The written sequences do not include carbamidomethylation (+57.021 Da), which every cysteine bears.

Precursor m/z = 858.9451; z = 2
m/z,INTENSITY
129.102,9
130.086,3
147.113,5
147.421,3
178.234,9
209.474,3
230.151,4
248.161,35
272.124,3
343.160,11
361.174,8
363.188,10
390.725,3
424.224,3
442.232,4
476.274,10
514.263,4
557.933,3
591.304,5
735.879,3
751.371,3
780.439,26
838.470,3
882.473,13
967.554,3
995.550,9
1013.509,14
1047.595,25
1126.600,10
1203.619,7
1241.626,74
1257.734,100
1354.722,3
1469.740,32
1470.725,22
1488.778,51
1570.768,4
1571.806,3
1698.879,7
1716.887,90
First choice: LDERPGTIIMDIDTK
Conf.: near certain
Not ruled out: none close
PTMs: none
Elemental formula: C73H125N19O26S
Calculated mass: 1715.8764 Da
Explained intensity: 61%
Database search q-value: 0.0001
Order not shown by the fragments: L1-D2, E3-R4, P5-I8
Matched peaks: 129.102 is y1-H2O | 130.086 is y1-NH3 | 147.113 is y1 | 230.151 is y2-H2O | 248.161 is y2 | 363.188 is y3 | 476.274 is y4 | 514.263 is b4 | 591.304 is y5 | 735.879 is y13-H2O++ | 751.371 is b7-H2O | 882.473 is b8 | 967.554 is a9 | 995.550 is b9 | 1126.600 is b10 | 1203.619 is y11 | 1241.626 is b11 | 1354.722 is b12 | 1469.740 is b13 | 1488.778 is y13 | 1570.768 is b14 | 1716.887 is precursor

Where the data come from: Species listed for the study: Spodoptera frugiperda and Trichoplusia ni. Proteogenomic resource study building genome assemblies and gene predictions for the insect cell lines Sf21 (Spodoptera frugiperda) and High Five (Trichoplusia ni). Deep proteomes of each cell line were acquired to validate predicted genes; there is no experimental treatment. Recorded for this sample: strain: High Five; material: cells; extract: tryptic peptides, high pH reversed-phase prefractionated; method: MaxQuant Andromeda peak list, HCD FTMS. The proteins had been digested by trypsin. Charge deconvolution was applied to those fragments whose charge was readable.